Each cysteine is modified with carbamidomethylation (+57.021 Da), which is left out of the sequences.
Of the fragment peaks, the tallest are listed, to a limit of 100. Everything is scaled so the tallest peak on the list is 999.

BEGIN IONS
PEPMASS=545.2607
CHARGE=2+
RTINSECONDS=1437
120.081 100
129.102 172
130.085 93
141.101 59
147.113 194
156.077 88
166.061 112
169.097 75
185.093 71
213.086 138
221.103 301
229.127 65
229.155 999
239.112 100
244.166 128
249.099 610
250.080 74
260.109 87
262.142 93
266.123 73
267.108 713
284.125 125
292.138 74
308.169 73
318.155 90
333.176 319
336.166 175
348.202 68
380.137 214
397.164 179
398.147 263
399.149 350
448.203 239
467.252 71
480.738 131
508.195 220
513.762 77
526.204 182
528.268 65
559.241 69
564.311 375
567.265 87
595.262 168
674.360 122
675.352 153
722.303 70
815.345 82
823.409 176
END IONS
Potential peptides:
* EHMQPTHPI - 0.99
Mods: none | Intensity explained: 56% | Source protein: 14-3-3 protein gamma (YWHAG, P61981) | Protein positions: 163-171 | Species: Homo sapiens | Specificity: one end was not made by the enzyme
Fragment ions:
y2	229.155
a2	239.112
b2-H2O	249.099
b2	267.108
PTH-H2O internal	318.155
PTH internal	336.166
y3-H2O	348.202
b3-H2O	380.137
HMQ internal	397.164
b3	398.147
y8 2+	480.738
b4-H2O	508.195
b4	526.204
y5	564.311
y6-H2O	674.360
y6-NH3	675.352
y7	823.409

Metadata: Sample: Homo sapiens. The study compares the secreted proteome of human bone marrow mesenchymal stromal cells with that of leukocyte- and platelet-rich fibrin, an established growth-factor therapy, in the context of wound healing and regeneration. Conditioned media from three donors per group were analysed by label-free quantitative proteomics, with an additional pooled sample per group. The sample: material: L-PRF conditioned medium; extract: conditioned medium, 3 kDa ultrafiltration. The enzyme used for digestion was trypsin. Tandem mass spectra were obtained on LTQ Orbitrap Elite by means of HCD fragmentation.